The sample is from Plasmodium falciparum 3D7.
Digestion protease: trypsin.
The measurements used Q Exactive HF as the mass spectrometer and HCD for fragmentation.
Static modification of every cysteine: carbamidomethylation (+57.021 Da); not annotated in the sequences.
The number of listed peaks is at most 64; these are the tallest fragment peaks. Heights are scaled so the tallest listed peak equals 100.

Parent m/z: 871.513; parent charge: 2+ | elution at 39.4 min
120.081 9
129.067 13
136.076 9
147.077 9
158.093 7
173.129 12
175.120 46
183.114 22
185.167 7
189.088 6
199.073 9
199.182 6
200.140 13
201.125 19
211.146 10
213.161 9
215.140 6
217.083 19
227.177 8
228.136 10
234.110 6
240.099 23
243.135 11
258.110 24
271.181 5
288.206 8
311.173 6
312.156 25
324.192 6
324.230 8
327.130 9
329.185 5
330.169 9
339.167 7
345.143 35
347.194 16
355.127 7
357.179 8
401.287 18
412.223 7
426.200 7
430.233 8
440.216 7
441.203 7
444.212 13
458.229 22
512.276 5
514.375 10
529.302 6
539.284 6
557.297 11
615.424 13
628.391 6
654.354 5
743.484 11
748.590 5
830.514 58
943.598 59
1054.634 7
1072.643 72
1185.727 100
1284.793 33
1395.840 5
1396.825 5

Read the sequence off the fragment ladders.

A neutral mass of 1741.011 Da follows from the precursor at m/z 871.513 with charge 2+.

The y ions, taken from the C-terminus, build up from water plus a proton (19.018):
y1 175.120: +156.102 = R
y2 288.206: +113.086 = L/I
y3 401.287: +113.081 = L/I
y4 514.375: +113.088 = L/I
y5 615.424: +101.049 = T
y6 743.484: +128.060 = Q
y7 830.514: +87.030 = S
y8 943.598: +113.084 = L/I
y9 1072.643: +129.045 = E
y10 1185.727: +113.084 = L/I
y11 1284.793: +99.066 = V
From the last y ion to the whole peptide (MH+): 457.23 = a gap, left open

The b series is read from the N-terminus and starts from a proton (1.007):
b2 201.125: +200.118 = possibly L/I + S, or T + V
b3 330.169: +129.044 = E
b4 458.229: +128.060 = Q
b5 557.297: +99.068 = V

Together the steps give <200.118>EQVLELSQTLLLR, with each open stretch written as its mass. Mass does not tell L from I, so L stands for either.

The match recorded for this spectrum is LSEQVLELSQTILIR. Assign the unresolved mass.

LS accounts for the 200.118 gap (calc. 200.116).
The whole peptide comes to 1740.999 Da, against 1741.011 measured.

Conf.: highly likely, 90%
Annotated peaks: 158.093 [y1-NH3], 173.129 [a2], 175.120 [y1], 183.114 [b2-H2O], 185.167 [int VL-CO], 189.088 [int SE-CO], 199.073 [int SE-H2O], 199.182 [int IL-CO], 200.140 [int QV-CO], 201.125 [b2], 213.161 [int VL], 215.140 [int TI], 217.083 [int SE], 227.177 [int IL], 228.136 [int QV], 240.099 [int EQ-H2O], 243.135 [int LE], 258.110 [int EQ], 271.181 [y2-NH3], 288.206 [y2], 311.173 [int LSQ-H2O], 312.156 [b3-H2O], 327.130 [int SEQ-H2O], 329.185 [int LSQ], 330.169 [b3], 339.167 [int EQV-H2O], 345.143 [int SEQ], 357.179 [int EQV], 401.287 [y3], 430.233 [a4], 440.216 [b4-H2O], 441.203 [b4-NH3], 444.212 [int SEQV], 458.229 [b4], 514.375 [y4], 529.302 [a5], 539.284 [b5-H2O], 557.297 [b5], 615.424 [y5], 743.484 [y6], 830.514 [y7], 943.598 [y8], 1054.634 [y9-H2O], 1072.643 [y9], 1185.727 [y10], 1284.793 [y11], 1395.840 [y12-NH3]